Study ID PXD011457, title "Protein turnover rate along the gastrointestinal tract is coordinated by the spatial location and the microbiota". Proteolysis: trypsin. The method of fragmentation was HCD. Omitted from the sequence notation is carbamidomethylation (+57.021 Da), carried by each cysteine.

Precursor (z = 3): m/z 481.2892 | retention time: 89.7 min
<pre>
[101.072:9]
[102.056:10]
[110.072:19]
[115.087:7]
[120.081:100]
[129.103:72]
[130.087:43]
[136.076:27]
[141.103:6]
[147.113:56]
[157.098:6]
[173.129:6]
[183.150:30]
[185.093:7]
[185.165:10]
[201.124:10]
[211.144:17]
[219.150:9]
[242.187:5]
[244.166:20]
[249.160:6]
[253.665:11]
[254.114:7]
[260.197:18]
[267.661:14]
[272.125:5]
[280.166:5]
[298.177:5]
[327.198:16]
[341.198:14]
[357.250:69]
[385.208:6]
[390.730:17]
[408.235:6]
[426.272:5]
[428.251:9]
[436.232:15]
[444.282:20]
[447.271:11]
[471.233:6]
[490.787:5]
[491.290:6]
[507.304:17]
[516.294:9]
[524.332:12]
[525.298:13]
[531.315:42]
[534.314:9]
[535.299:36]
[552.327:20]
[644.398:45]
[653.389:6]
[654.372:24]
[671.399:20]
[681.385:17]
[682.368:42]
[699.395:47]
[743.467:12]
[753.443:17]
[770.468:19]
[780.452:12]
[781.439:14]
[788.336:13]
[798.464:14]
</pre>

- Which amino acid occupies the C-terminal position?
  K (lysine).

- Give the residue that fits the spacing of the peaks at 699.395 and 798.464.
  The separation is 99.069, consistent with valine (V) at residue mass 99.068.

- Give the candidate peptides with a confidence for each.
  QPRAVFVLSSPLK
Confidence in the match: 99%

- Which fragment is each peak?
  147.11: y1, 260.20: y2, 357.25: y3, 444.28: y4, 531.32: y5, 644.40: y6, 743.47: y7, 552.33: b5, 699.40: b6, 798.46: b7, 129.10: y1-H2O, 130.09: y1-NH3, 242.19: y2-H2O, 426.27: y4-H2O, 436.23: b4-NH3, 534.31: b5-H2O, 535.30: b5-NH3, 267.66: b5-H2O++, 681.39: b6-H2O, 682.37: b6-NH3, 341.20: b6-H2O++, 780.45: b7-H2O, 781.44: b7-NH3, 390.73: b7-H2O++, 447.27: b8-H2O++, 490.79: b9-H2O++, 101.07: a1, 524.33: a5, 671.40: a6, 770.47: a7, 157.10: int(SP-CO), 173.13: int(LS-CO), 183.15: int(PL-CO), 185.09: int(SP), 201.12: int(LS), 211.14: int(PL), 254.11: int(SSP-H2O), 272.13: int(SSP), 280.17: int(SPL-H2O), 298.18: int(SPL), 385.21: int(LSSP), 120.08: immonium F, 491.29: b9-H2O++ isotope

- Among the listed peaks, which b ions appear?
  b5, b6 and b7.

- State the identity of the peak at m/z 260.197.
  Ion: y2. m/z: 260.197. Corresponds to the last 2 residues (LK), charge 1+.

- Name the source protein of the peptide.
  Sec1 family domain-containing protein 2 (Scfd2, Q8BTY8), residues 70 to 82.